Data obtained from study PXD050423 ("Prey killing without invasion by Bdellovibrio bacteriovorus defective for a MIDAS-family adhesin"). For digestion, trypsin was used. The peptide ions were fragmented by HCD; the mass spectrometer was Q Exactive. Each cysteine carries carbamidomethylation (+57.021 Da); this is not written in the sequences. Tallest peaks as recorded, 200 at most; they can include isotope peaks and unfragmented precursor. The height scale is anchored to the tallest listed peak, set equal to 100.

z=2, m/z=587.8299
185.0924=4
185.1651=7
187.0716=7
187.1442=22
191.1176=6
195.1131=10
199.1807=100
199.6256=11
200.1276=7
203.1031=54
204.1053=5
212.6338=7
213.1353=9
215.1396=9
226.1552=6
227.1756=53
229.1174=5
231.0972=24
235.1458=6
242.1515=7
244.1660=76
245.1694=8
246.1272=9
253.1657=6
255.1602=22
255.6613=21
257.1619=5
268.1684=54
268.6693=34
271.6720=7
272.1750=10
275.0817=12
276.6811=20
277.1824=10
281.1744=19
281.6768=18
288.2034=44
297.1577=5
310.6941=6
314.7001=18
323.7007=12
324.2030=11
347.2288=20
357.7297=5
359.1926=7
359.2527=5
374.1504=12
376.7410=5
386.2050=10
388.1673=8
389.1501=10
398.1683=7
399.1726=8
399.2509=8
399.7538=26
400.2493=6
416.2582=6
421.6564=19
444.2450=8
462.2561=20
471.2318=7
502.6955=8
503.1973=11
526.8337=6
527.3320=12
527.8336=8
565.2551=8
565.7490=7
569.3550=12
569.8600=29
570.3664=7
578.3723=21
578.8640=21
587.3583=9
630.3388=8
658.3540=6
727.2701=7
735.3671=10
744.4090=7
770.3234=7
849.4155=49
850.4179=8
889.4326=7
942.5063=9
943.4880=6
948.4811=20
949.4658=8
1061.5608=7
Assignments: 199.18 is a2; 227.18 is b2; 347.23 is y3; 374.15 is int. VNC; 388.17 is int. NCI; 389.15 is int. CID; 444.25 is y4-H2O; 462.26 is y4; 735.37 is y6; 849.42 is y7; 850.42 is y7 13C; 948.48 is y8; 1061.56 is y9
Candidate peptides:
#1 LLVNCIDTVK | 99%
Modified residues: only the fixed ones
Mass error: +2.1 ppm
Bonds covered: 6 of 9
Observed mass: 1173.645 Da